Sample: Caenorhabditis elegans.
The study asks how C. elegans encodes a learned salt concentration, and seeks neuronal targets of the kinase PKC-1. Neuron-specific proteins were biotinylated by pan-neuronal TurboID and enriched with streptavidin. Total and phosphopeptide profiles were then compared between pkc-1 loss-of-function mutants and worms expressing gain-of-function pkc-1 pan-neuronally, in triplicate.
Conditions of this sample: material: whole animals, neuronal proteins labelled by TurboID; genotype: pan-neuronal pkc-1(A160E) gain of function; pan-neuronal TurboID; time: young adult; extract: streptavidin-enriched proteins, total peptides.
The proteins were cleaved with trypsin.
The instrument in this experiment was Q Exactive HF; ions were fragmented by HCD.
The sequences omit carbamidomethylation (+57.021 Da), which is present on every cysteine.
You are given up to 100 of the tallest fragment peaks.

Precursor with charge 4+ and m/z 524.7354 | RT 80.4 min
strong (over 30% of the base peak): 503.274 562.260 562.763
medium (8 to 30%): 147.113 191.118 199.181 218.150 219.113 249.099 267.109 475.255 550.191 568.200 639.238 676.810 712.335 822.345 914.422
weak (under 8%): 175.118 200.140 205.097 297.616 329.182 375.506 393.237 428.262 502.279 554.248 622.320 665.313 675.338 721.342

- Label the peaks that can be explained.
  - 147.113: y1 +K
- 218.150: y2 +A
- 475.255: y4 +EQ
- 622.320: y5 +F
- 914.422: y7 +EY
- 267.109: b2 +EH
- 568.200: b5 +GED
- 639.238: b6 +A
- 200.140: y2-H2O
- 329.182: y3-NH3
- 249.099: b2-H2O
- 550.191: b5-H2O

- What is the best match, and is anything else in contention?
  1. EHGEDAQESAKEYFEQAK [very high]

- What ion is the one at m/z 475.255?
  m/z 475.255 is labelled y4, which refers to the last 4 residues (EQAK), charge 1+.

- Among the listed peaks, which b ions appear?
  b2, b5 and b6.